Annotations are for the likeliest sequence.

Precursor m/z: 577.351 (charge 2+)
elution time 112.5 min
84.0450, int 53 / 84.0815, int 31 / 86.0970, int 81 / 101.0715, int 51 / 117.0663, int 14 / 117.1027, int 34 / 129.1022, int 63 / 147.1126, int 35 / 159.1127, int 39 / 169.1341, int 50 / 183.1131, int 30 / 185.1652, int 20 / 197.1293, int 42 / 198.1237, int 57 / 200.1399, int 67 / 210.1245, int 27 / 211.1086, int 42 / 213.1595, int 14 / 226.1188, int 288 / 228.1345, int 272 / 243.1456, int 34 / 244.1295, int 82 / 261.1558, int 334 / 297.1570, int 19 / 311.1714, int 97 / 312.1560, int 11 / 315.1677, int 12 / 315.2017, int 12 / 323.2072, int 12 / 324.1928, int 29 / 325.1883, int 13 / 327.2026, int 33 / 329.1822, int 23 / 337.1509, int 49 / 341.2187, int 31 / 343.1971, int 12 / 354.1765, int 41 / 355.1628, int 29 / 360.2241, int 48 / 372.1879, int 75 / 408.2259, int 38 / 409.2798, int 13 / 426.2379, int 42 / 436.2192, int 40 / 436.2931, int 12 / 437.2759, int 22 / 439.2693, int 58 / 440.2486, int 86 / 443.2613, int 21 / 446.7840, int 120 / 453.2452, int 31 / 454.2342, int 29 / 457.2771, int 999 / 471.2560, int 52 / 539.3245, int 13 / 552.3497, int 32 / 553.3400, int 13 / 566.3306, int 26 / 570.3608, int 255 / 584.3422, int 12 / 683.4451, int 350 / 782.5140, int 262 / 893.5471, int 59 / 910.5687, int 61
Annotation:
y1 +K	147.1126
y2 +N	261.1558
y3 +V	360.2241
y4 +P	457.2771
y5 +L	570.3608
y6 +L	683.4451
y7 +V	782.5140
y8 +Q	910.5687
b3 +GSV	244.1295
b4 +Q	372.1879
b5 +V	471.2560
b6 +L	584.3422
b9 +LPV	893.5471
y1-H2O	129.1022
y2-H2O	243.1456
y3-NH3	343.1971
y4-H2O	439.2693
y4-NH3	440.2486
y5-NH3	553.3400
b3-H2O	226.1188
b4-H2O	354.1765
b4-NH3	355.1628
b5-H2O	453.2452
b5-NH3	454.2342
b6-H2O	566.3306
a2	117.0663
a5	443.2613
int. PV-CO	169.1341
int. VL-CO	185.1652
int. PV	197.1293
int. VQ-CO	200.1399
int. VL	213.1595
int. VQ	228.1345
int. SVQ-H2O	297.1570
int. PVN	311.1714
int. SVQ	315.1677
int. VQV	327.2026
int. QVL	341.2187
imm(Q-NH3)	84.0450
imm(K-NH3)	84.0815
imm(L/I)	86.0970
imm(Q)	101.0715
Sequence: GSVQVLLPVNK, high
Modified residues: none
Molecular formula: C52H92N14O15
Calculated mass: 1152.6867 Da
Residues whose order the peaks leave open: G1-V3

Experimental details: The sample: organism: Helicobacter pylori. Enzyme: trypsin.